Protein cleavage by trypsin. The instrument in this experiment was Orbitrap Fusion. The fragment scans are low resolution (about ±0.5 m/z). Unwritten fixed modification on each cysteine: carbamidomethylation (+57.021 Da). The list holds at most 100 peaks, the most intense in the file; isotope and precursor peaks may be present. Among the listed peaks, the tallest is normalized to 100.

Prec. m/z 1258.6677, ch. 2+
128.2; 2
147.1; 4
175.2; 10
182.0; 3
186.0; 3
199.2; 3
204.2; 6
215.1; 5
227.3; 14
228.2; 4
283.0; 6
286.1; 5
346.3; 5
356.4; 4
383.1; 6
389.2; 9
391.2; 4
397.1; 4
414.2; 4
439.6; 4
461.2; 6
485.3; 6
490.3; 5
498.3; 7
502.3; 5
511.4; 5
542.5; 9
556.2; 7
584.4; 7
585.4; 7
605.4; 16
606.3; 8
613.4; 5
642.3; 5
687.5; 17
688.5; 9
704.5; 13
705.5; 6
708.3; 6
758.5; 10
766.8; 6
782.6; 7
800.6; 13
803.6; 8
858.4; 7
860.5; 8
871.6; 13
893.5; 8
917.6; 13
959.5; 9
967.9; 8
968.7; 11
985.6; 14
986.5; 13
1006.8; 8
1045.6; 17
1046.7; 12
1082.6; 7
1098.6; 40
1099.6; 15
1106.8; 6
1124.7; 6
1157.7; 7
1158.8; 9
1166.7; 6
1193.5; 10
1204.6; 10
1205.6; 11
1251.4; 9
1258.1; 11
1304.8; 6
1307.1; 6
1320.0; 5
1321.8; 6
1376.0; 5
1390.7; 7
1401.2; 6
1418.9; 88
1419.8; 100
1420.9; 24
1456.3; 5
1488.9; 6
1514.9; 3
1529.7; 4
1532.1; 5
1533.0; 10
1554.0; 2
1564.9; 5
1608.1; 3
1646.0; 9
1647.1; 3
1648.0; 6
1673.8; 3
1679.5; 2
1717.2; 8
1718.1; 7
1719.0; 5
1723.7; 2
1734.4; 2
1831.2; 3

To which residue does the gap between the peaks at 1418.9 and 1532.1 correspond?
Measured gap 113.2 versus residue mass 113.1: a match to leucine or isoleucine (L/I).

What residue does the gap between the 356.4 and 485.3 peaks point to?
Gap 128.9: glutamate (E), residue mass 129.0.

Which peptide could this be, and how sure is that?
1. LIEESDIANLPYLQNVVSETLR (99%)

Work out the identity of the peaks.
175.2 y(1), 199.2 a(2), 227.3 b(2), 356.4 b(3), 389.2 y(3), 485.3 b(4), 605.4 y(5), 606.3 y(5) M+1, 687.5 b(6) or y(6)-NH3, 704.5 y(6), 705.5 y(6) M+1, 800.6 b(7), 803.6 y(7), 871.6 b(8), 917.6 y(8), 968.7 b(9)-NH3, 985.6 b(9), 1045.6 y(9), 1046.7 y(9) M+1, 1098.6 b(10), 1099.6 b(10) M+1, 1158.8 y(10), 1304.8 y(11)-NH3, 1321.8 y(11), 1418.9 y(12), 1514.9 y(13)-NH3, 1532.1 y(13), 1646.0 y(14), 1647.1 y(14) M+1, 1717.2 y(15), 1718.1 y(15) M+1

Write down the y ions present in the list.
y1, y3, y5, y6, y7, y8, y9, y10, y11, y12, y13, y14 and y15.

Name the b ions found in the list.
b2, b3, b4, b7, b8, b9 and b10.

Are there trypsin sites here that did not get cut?
Zero missed sites.